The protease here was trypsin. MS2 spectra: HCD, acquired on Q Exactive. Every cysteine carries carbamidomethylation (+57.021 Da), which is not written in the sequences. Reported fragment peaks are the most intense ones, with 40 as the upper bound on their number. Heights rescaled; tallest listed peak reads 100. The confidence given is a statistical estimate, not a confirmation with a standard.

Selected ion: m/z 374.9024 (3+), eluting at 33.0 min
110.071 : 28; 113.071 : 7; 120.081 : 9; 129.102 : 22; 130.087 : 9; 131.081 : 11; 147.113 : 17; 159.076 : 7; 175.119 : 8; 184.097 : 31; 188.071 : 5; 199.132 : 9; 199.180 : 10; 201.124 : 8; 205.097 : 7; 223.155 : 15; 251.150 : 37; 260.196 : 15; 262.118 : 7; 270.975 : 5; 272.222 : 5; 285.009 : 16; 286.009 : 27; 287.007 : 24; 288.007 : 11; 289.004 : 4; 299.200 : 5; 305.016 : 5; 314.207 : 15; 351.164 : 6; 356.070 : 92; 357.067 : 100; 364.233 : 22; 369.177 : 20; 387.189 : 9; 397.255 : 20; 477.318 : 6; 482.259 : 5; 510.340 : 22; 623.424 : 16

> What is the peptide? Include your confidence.
AISDLLHLIK 98%

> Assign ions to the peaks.
imm H 110.07
y1-18 129.10
y1-17 130.09
y1 147.11
y2 260.20
internal LLH 364.23
b4-18 369.18
b4 387.19
internal LLHL 477.32
b5-18 482.26
y4 510.34
y5 623.42

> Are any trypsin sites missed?
Missed sites: 0.

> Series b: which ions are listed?
b4.

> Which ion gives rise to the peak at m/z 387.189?
For m/z 387.189, the assignment is b4: the first 4 residues (AISD), charge 1+.